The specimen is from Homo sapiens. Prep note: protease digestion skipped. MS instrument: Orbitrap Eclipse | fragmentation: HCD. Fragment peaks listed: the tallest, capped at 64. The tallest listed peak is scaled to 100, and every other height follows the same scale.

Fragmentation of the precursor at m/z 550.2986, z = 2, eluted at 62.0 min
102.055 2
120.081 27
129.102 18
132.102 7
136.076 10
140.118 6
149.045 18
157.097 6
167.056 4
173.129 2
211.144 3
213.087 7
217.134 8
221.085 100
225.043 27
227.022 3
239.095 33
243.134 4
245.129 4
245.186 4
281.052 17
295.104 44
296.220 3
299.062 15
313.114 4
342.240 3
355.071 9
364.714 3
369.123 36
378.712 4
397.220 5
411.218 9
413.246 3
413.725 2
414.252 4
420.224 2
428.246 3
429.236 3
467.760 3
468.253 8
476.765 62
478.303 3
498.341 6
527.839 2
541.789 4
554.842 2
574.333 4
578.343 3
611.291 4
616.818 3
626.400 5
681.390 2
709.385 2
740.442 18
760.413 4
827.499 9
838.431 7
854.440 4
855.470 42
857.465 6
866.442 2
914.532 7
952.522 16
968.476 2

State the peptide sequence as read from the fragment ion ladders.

The precursor ion (m/z 550.2986, charge 2+) has a neutral mass of 1098.583 Da.

The y ladder begins at 19.018 (water plus a proton) and is read from the C-terminus:
y1 132.102: +113.084 = L/I
y2 245.186: +113.084 = L/I
y3 342.240: +97.054 = P
y4 498.341: +156.101 = R
y5 626.400: +128.059 = Q
y6 740.442: +114.042 = N
y7 855.470: +115.028 = D
y8 952.522: +97.052 = P
Delta (MH+ - last y): 147.07 = F

With a calculated mass of 1098.582 Da, FPDNQRPLL is the matched peptide. Caveat: nothing in these steps tells L from I.

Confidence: almost certain
Fragment matches: 476.765 is y8++; 855.470 is y7; 120.081 is imm F; 740.442 is y6; 952.522 is y8; 468.253 is y8-NH3++; 217.134 is a2; 132.102 is y1; 498.341 is y4; 626.400 is y5; 245.186 is y2; 611.291 is internal PDNQR; 245.129 is b2; 541.789 is prec-NH3++; 467.760 is y8-H2O++; 342.240 is y3